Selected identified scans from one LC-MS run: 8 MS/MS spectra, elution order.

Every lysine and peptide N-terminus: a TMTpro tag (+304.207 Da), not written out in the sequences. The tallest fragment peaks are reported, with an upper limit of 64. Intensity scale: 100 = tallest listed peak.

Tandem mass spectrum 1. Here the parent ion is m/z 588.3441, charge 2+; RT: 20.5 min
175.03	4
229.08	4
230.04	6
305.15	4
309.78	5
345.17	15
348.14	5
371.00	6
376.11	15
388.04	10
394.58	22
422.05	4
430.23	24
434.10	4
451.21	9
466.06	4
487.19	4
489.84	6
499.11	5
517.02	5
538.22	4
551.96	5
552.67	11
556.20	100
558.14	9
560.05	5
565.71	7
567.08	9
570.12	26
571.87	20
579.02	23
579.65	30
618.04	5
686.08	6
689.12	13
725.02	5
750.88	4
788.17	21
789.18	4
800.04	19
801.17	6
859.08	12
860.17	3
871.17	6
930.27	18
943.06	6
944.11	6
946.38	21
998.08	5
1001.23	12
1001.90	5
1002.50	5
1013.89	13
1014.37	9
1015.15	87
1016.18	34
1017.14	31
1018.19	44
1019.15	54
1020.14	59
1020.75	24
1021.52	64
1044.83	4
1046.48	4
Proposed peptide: ANQAVAAAR
Confidence: 90%
Bond coverage: 8 of 8
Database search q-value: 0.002
Measured neutral mass: 1174.674 Da
Termini: one end was not made by the enzyme
Order taken from the database: none
Annotated peaks:
ion	m/z
y1	175.03
a1	348.14
y4-NH3	371.00
b1	376.11
y4	388.04
y5	487.19
b2	489.84
y6	558.14
precursor-H2O++	579.02
b3	618.04
y7	686.08
b4	689.12
b5	788.17
b5 iso1	789.18
y8	800.04
y8 iso1	801.17
b6	859.08
b6 iso1	860.17
b7	930.27
b8	1001.23

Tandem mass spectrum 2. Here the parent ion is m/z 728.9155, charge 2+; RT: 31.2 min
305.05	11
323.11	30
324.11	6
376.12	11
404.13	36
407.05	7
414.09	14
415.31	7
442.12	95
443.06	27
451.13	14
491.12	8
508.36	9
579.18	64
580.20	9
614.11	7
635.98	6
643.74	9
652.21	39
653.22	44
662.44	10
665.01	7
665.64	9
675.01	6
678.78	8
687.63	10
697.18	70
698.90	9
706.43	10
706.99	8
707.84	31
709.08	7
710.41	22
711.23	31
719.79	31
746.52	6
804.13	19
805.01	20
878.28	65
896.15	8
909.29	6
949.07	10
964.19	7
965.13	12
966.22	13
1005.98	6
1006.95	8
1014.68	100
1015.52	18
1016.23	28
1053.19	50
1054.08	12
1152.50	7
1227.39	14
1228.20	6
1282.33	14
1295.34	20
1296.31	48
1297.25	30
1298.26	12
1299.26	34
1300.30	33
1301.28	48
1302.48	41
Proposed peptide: VSGGGTDAGK
Confidence: 99%
Bond coverage: 7 of 9
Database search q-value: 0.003
Measured neutral mass: 1455.816 Da
Termini: one end was not made by the enzyme
Order taken from the database: T6-D7
Annotated peaks:
ion	m/z
a1	376.12
b1	404.13
y1	451.13
y2	508.36
y3	579.18
y3 iso1	580.20
b5	662.44
precursor-H2O++	719.79
b7	878.28
y7	909.29
y8	966.22
y9	1053.19
y9 iso1	1054.08

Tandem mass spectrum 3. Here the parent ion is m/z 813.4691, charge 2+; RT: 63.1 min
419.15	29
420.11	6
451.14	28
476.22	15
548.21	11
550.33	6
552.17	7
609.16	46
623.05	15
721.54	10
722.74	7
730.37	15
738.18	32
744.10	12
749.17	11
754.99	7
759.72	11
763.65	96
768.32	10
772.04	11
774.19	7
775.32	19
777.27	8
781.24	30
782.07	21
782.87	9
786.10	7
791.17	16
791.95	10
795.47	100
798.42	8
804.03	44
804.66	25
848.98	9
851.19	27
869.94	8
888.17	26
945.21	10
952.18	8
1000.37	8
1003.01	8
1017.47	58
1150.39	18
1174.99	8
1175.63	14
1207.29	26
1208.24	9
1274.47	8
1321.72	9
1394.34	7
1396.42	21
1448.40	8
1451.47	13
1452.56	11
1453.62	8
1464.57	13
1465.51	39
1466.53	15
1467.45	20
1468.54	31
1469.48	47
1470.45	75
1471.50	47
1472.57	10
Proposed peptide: NGPTTLEGTK
Confidence: 99%
Bond coverage: 8 of 9
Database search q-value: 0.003
Measured neutral mass: 1624.924 Da
Termini: one end was not made by the enzyme
Order taken from the database: P3-T4
Annotated peaks:
ion	m/z
b1	419.15
b1 iso1	420.11
y1	451.14
b2	476.22
y2	552.17
y3	609.16
y4	738.18
b5	775.32
precursor-H2O++	804.03
y5	851.19
b6	888.17
y6	952.18
b7-NH3	1000.37
b7	1017.47
y8	1150.39
y9	1207.29
y9 iso1	1208.24

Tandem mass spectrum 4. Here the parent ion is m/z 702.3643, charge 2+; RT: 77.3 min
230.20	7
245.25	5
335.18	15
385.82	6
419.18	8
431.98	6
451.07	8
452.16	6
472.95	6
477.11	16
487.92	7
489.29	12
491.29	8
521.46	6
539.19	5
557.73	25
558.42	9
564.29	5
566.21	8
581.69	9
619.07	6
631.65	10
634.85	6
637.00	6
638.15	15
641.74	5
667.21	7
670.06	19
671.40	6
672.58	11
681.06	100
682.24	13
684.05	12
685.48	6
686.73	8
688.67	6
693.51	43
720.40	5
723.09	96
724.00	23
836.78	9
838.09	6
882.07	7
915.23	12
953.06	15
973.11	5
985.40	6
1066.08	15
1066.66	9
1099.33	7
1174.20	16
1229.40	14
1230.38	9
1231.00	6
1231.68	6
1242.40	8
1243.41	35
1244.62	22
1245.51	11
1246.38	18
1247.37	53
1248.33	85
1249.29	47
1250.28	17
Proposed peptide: NFDSNALYR
Confidence: 99%
Bond coverage: 5 of 8
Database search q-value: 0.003
Measured neutral mass: 1402.714 Da
Termini: one end was not made by the enzyme
Order taken from the database: N1-F2, S4-N5, L7-Y8
Annotated peaks:
ion	m/z
y3	451.07
b2	566.21
y5-NH3	619.07
b3	681.06
b3 iso1	682.24
precursor-H2O++	693.51
y6	723.09
y6 iso1	724.00
y7	838.09
b5	882.07
b8	1229.40
b8 iso1	1230.38

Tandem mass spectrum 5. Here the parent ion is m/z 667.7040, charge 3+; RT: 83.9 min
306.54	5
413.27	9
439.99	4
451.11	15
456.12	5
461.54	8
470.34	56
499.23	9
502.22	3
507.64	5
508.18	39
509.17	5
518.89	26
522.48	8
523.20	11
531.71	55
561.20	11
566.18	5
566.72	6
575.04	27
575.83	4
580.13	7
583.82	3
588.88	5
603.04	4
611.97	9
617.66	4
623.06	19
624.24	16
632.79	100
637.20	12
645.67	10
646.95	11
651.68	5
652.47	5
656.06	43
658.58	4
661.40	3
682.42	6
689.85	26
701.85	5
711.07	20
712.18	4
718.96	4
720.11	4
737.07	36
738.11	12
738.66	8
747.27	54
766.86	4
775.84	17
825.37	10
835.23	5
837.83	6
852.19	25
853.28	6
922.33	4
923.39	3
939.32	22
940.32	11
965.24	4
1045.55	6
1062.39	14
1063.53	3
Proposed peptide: GHLVNNPLDNN(+0.98)GK
Confidence: 99%
Bond coverage: 11 of 12
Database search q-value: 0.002
Measured neutral mass: 2000.090 Da
Order taken from the database: G1-H2
Annotated peaks:
ion	m/z
b3++	306.54
b5++	413.27
y1	451.11
b6-NH3++ or b6-H2O++	461.54
b6++	470.34
b2	499.23
y2	508.18
y2 iso1	509.17
b7++	518.89
y7++	531.71
b8++	575.04
y8++	588.88
y3	623.06
b9++	632.79
y9++	645.67
b10++	689.85
b4	711.07
b4 iso1	712.18
y4	737.07
y4 iso1	738.11
b11++	747.27
b12++	775.84
b5	825.37
y5-NH3	835.23
y5	852.19
y5 iso1	853.28
b6	939.32
b6 iso1	940.32
y6	965.24
y7	1062.39
y7 iso1	1063.53

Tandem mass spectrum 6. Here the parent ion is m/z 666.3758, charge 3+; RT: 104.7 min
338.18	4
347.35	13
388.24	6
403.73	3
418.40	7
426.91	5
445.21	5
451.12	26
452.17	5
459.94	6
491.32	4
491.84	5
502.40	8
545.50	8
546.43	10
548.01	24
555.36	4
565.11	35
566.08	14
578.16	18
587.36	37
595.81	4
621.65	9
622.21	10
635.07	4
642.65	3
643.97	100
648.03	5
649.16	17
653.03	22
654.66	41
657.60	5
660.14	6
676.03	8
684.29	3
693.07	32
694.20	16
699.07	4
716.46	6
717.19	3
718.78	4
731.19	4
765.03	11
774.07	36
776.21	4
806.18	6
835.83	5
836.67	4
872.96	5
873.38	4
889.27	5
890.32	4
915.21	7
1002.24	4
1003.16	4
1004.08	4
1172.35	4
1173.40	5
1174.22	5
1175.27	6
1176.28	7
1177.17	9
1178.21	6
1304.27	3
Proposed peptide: NVEELNSTLQNK
Confidence: 99%
Bond coverage: 6 of 11
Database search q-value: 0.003
Measured neutral mass: 1996.106 Da
Termini: one end was not made by the enzyme
Order taken from the database: N1-E4, L5-N6, S7-T8
Annotated peaks:
ion	m/z
y3++	347.35
y1	451.12
y1 iso1	452.17
b6++	502.40
b7++ or y7-H2O++	545.50
y2-NH3	548.01
y2	565.11
y2 iso1	566.08
b8-H2O++	587.36
b9-H2O++	643.97
b9++	653.03
y3	693.07
y3 iso1	694.20
b11-H2O++	765.03
b11++	774.07
b4	776.21
y4	806.18
b8-H2O	1173.40
b8-H2O iso1	1174.22

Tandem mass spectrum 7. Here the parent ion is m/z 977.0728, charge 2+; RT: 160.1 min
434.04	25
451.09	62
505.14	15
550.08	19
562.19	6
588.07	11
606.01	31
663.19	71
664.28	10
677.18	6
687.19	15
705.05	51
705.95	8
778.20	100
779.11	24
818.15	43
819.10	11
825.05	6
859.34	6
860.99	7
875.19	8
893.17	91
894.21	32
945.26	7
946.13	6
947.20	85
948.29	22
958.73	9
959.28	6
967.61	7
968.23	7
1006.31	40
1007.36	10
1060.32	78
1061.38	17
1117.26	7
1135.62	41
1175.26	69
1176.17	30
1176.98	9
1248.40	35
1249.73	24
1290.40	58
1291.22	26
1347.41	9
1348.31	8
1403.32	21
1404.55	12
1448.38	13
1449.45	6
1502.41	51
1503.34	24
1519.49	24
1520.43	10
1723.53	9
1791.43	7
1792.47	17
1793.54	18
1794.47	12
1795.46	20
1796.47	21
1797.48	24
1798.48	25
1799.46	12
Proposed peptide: EATVLELN(+0.98)DLVK
Confidence: 99%
Bond coverage: 11 of 11
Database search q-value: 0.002
Measured neutral mass: 1952.131 Da
Order taken from the database: none
Annotated peaks:
ion	m/z
b1	434.04
y1	451.09
b2	505.14
y2	550.08
b3-H2O	588.07
b3	606.01
y3	663.19
y3 iso1	664.28
a4	677.18
b4-H2O	687.19
b4	705.05
b4 iso1	705.95
y4	778.20
y4 iso1	779.11
b5	818.15
b5 iso1	819.10
y5-H2O	875.19
y5	893.17
y5 iso1	894.21
b6	947.20
b6 iso1	948.29
precursor-H2O++	967.61
y6	1006.31
y6 iso1	1007.36
b7	1060.32
b7 iso1	1061.38
y7-H2O	1117.26
b8	1175.26
b8 iso1	1176.17
y8	1248.40
b9	1290.40
b9 iso1	1291.22
y9	1347.41
y9 iso1	1348.31
b10	1403.32
b11	1502.41
b11 iso1	1503.34
y11	1519.49
y11 iso1	1520.43

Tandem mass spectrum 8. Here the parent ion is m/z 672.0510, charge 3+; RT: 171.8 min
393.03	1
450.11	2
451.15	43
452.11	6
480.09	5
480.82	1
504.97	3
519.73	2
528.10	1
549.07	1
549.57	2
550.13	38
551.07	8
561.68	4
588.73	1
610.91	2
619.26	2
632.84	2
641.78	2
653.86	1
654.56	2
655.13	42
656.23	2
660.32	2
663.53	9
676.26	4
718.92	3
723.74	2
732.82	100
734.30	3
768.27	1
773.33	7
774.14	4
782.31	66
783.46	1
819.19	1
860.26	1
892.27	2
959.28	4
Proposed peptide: SIPEEVYDNLVK
Confidence: 99%
Bond coverage: 5 of 11
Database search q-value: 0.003
Measured neutral mass: 2013.131 Da
Termini: one end was not made by the enzyme
Order taken from the database: S1-V6, D8-N9
Annotated peaks:
ion	m/z
y1	451.15
y1 iso1	452.11
b6++	480.09
y2	550.13
y2 iso1	551.07
b7++	561.68
b9++	676.26
b10++	732.82
b11-H2O++	773.33
b11++	782.31
b6	959.28

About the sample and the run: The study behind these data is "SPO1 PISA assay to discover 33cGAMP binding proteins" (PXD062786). Organism: Bacillus phage SPO1. Recorded for this sample: material: phage-infected cell lysate; extract: soluble protein after heat treatment (PISA); multiplexed conditions: buffer control, 3′3′-cGAMP 200 µM, 3′3′-cGG 200 µM; heat gradient 48–58 °C. The proteins had been digested by trypsin. Measured on Orbitrap Eclipse (CID). MS2 resolution: low (0.5 m/z tolerance).